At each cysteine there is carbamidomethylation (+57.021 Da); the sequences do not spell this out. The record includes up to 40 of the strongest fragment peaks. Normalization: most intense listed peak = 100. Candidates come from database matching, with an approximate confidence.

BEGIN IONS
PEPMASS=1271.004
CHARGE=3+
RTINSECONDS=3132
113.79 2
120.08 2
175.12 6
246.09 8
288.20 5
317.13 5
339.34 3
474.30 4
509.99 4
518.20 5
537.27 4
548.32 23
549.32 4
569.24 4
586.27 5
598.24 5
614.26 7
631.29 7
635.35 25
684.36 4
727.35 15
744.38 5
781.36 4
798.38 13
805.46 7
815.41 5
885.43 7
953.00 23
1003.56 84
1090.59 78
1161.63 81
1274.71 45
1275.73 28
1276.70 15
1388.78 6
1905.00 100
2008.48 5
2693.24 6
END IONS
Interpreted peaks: y_1 +R at 175.12; y_2 +L at 288.20; y_4 +PY at 548.32; y_5 +S at 635.35; y_7 +GL at 805.46; y_9 +PT at 1003.56; y_10 +S at 1090.59; y_11 +A at 1161.63; y_12 +L at 1274.71; y_18 at 1905.00; y_18 2+ at 953.00; int. MN at 246.09; int. MNA at 317.13
Suggested sequence: HLERKAWVANYERPRMNANSLLASPTGLSPYLR - probable, 90%
Elemental formula: C169H268N52O47S
Calculated monoisotopic mass: 3809.9900 Da
Backbone bonds with an ion: 10 of 32
From protein: Cryptochrome-2 (CRY2, Q49AN0)
Residues: 243-275
Observed mass: 3809.990 Da
Order taken from the database: H1-R15, M16-L21, P25-T26, G27-L28, P30-Y31

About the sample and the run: organism=Homo sapiens. Protease used: trypsin. Fragmentation used: HCD.